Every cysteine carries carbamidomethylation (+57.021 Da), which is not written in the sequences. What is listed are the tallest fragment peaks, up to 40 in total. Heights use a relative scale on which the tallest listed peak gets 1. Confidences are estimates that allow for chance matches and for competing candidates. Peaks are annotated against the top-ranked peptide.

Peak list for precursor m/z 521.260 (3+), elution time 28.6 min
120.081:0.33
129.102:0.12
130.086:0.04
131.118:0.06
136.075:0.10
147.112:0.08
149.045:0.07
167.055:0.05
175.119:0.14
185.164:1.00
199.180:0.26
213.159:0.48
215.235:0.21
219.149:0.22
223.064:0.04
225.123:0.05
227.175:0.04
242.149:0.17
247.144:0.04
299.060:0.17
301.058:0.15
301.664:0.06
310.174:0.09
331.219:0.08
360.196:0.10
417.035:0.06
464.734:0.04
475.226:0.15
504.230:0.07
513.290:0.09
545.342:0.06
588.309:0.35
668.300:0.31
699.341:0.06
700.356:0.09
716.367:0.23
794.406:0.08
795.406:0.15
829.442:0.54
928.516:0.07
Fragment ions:
y1	175.12
y2	331.22
y8^2+	504.23
y12^2+	668.30
b2	227.18
a2	199.18
Sequences that fit:
#1 LIGGVDMVTDDDRR | 70%

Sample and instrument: Source species: Mus musculus. Protein cleavage by trypsin. Spectra were acquired by HCD fragmentation; the instrument was Q Exactive HF.